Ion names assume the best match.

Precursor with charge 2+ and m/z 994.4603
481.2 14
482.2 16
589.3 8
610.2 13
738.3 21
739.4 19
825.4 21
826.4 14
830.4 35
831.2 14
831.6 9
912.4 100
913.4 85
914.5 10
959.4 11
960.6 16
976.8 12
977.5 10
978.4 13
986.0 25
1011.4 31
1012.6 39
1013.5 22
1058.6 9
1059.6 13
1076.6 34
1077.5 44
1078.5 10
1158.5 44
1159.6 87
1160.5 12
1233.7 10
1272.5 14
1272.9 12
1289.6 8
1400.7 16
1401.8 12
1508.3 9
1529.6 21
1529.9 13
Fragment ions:
y5 481.2
b6 589.3
y6 610.2
y8 738.3
y9 825.4
b8 830.4
b8 isotope 831.2
y10 912.4
b9-H2O 959.4
b9 977.5
y11 1011.4
b10-H2O 1058.6
b10 1076.6
y12 1158.5
b13-H2O 1289.6
Rank 1: TSDGVEQLFVSSGAEYGGGK, 90%
Modifications: none | Molecular formula: C85H130N22O33 | Calculated mass: 1986.9171 Da | Error: -5.5 ppm | Backbone bonds with an ion: 8 of 19 | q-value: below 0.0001 | Source protein: glucose-6-phosphate 1-epimerase (AB1Y20_018758, A0AB34JSC0) | Residues: 38-57 | Order not shown by the fragments: T1-E6, Q7-L8, G13-A14, Y16-K20

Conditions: The biological source of the sample is Prymnesium parvum. Experimental condition: strain: 12B1; material: lyophilized cell pellet; extract: tryptic peptides (urea/SDS lysate). Digestion enzyme: trypsin. For these measurements the instrument was Orbitrap Fusion and fragmentation was done by CID. Fragment masses are of low resolution, good to about 0.5 m/z.